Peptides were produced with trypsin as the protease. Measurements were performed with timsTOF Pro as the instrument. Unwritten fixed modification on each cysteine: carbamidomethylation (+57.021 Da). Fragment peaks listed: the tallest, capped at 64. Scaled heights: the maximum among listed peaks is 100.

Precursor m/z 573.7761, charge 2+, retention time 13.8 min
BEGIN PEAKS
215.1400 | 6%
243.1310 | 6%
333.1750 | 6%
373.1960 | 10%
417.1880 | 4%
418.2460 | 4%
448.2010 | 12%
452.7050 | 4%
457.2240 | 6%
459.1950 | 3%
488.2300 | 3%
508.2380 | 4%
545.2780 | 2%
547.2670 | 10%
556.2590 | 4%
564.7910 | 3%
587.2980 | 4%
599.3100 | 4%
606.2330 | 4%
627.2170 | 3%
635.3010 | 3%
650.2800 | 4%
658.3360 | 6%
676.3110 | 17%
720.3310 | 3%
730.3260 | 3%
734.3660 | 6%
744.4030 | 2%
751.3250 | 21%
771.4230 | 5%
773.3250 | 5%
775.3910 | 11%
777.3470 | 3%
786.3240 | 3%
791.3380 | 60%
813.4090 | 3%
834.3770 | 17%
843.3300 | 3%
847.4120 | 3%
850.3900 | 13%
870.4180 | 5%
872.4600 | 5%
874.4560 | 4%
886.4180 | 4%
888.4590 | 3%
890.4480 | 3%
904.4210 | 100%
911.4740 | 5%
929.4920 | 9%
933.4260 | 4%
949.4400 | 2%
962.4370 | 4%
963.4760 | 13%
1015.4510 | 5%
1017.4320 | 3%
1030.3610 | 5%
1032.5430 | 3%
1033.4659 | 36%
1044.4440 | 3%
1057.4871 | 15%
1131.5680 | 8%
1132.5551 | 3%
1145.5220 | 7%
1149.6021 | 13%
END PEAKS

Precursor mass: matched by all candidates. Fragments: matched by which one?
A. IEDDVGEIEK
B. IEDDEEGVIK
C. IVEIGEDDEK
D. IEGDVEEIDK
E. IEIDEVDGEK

IEIDEVDGEK, choice E.

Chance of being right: 99%
Annotation:
  215.1400 a2
  243.1310 b2
  333.1750 y3
  448.2010 y4
  457.2240 int IDEV
  547.2670 y5
  676.3110 y6
  773.3250 y7-H2O
  791.3380 y7
  886.4180 y8-H2O
  904.4210 y8
  1015.4510 y9-H2O
  1033.4659 y9